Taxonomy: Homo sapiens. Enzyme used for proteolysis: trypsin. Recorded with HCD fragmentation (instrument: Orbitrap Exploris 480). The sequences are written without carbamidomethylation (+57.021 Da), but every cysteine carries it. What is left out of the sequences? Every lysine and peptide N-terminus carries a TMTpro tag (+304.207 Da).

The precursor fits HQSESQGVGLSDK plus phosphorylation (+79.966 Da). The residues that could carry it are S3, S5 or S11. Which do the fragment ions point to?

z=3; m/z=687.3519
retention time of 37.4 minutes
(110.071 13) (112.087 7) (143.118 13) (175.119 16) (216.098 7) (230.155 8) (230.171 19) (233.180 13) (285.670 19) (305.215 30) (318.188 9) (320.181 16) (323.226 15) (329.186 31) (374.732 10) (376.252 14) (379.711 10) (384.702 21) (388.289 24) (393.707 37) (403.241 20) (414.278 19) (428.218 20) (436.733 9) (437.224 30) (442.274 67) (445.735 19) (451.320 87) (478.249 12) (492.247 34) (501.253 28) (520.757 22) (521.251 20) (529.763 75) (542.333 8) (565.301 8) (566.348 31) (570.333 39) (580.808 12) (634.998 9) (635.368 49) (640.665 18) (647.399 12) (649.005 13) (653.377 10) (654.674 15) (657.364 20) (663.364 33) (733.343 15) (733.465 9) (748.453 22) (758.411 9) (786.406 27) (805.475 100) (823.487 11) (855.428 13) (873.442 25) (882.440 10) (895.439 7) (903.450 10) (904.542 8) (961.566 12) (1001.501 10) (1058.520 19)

Compatible with b5^2+ at 437.224, b6^2+ at 501.253 and b7^2+ at 529.763: S11. Not compatible: S5. S11 fits b3^2+ at 329.186, b4^2+ at 393.707 and b7^2+ at 529.763; the alternative, S3, fails to. The peptide is HQSESQGVGLS[Phospho]DK, with the modification on S11.

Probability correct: 0.99
Peak assignments: y5-H3PO4 (805.475), y1 (451.320), b7^2+ (529.763), b1 (442.274), y3-H3PO4 (635.368), b2 (570.333), b4^2+ (393.707), b6-H2O^2+ (492.247), y2 (566.348), b3^2+ (329.186), b5^2+ (437.224), cleaved tag (305.215), b6^2+ (501.253), b4 (786.406), b5 (873.442), y4-H3PO4 (748.453), b7-H2O^2+ (520.757), b4-H2O^2+ (384.702), y5-H3PO4^2+ (403.241), b3 (657.364), b7-NH3^2+ (521.251), b5-H2O^2+ (428.218), a1 (414.278), b7 (1058.520), b2^2+ (285.670), b3-H2O^2+ (320.181), y3 (733.343), b5-H2O (855.428), imm(H) (110.071), y7-H3PO4 (961.566), b6 (1001.501), y5 (903.450), y4-H3PO4^2+ (374.732), y3-H3PO4^2+ (318.188), a4 (758.411), y6-H3PO4 (904.542), a2 (542.333), internal QS (216.098)